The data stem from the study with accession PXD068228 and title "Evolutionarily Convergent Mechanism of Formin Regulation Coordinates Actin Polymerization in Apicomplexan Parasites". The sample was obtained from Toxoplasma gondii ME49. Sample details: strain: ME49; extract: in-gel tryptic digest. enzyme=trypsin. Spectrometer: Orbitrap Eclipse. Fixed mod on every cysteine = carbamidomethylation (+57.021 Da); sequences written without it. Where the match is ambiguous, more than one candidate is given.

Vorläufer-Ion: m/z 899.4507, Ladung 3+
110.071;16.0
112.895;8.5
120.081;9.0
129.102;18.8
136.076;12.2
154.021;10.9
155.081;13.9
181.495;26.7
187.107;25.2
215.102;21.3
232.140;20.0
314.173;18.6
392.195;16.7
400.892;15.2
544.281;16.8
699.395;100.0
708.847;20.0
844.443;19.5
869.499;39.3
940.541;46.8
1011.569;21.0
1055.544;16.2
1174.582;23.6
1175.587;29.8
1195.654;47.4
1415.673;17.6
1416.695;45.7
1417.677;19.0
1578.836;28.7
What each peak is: a2 at 187.107; b2 at 215.102; b3 at 314.173; y5 at 699.395; y7 at 869.499; y8 at 940.541; y9 at 1011.569; y11 at 1195.654; y16 at 1578.836
Peptide: DVVEEDSSEKPAGASPSAAGIPQWLR - 0.90
Share of listed intensity explained: 48% | Bonds covered: 8 of 25 | Protein match: RING-type E3 ubiquitin transferase (TGME49_261450, S8GLX9) | Location: 303-328 | Organism: Toxoplasma gondii | Precursor neutral mass: 2695.330 Da | Residues the ladder does not order: D1-V2, E4-K10, P11-S15, P16-S17, G20-I21, P22-R26